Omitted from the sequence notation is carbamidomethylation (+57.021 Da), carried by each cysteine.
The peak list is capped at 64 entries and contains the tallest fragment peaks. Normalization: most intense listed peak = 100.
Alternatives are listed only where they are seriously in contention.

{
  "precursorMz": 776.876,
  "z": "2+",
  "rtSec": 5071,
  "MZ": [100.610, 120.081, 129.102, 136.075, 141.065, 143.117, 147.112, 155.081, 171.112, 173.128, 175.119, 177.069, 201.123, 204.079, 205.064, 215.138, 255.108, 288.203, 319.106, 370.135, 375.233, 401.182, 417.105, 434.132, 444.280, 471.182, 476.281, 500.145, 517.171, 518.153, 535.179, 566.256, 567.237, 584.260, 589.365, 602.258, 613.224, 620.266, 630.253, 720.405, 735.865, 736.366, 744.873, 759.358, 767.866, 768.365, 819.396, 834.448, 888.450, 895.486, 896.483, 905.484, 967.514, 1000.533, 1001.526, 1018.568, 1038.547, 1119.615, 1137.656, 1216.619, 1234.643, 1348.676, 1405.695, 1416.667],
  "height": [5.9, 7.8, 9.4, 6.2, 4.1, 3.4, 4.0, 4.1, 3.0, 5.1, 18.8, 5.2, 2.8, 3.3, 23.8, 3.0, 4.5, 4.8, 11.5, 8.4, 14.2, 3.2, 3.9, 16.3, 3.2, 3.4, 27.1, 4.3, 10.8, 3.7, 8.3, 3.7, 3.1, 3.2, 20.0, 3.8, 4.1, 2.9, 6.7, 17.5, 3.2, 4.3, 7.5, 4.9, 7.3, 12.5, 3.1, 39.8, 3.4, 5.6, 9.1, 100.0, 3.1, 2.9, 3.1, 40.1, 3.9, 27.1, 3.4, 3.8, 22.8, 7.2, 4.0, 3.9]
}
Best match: M(+15.99)GNDTIANMITSIR (prob. 99%)
Mods: oxidation on M1 | Elemental formula: C62H109N19O23S2 | Calculated mass: 1551.7385 Da | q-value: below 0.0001 | Observed mass: 1551.737 Da | Residues whose order the peaks leave open: none
Peak assignments: b2-CH4SO at 141.07, internal SI-CO at 173.13, y1 at 175.12, a2 at 177.07, internal SI at 201.12, b2 at 205.06, internal TI at 215.14, b3-CH4SO at 255.11, y2 at 288.20, b3 at 319.11, b4-CH4SO at 370.14, y3 at 375.23, b4-NH3 at 417.11, b4 at 434.13, b5-CH4SO at 471.18, y4 at 476.28, b5-H2O at 517.17, b5-NH3 at 518.15, b5 at 535.18, y5 at 589.37, b6-H2O at 630.25, y6 at 720.41, p-CH4SO++ at 744.87, p-H2O++ at 767.87, p-NH3++ at 768.37, y7 at 834.45, y8-NH3 at 888.45, y8 at 905.48, y9 at 1018.57, y10 at 1119.62, y11 at 1234.64, y12 at 1348.68, y13 at 1405.70

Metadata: The sample is from Marchantia polymorpha. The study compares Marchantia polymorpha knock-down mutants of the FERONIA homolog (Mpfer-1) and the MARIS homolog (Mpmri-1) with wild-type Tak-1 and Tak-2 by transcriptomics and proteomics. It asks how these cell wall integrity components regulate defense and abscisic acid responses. The proteins underwent trypsin digestion. Tandem mass spectra were obtained on Q Exactive Plus by means of HCD fragmentation.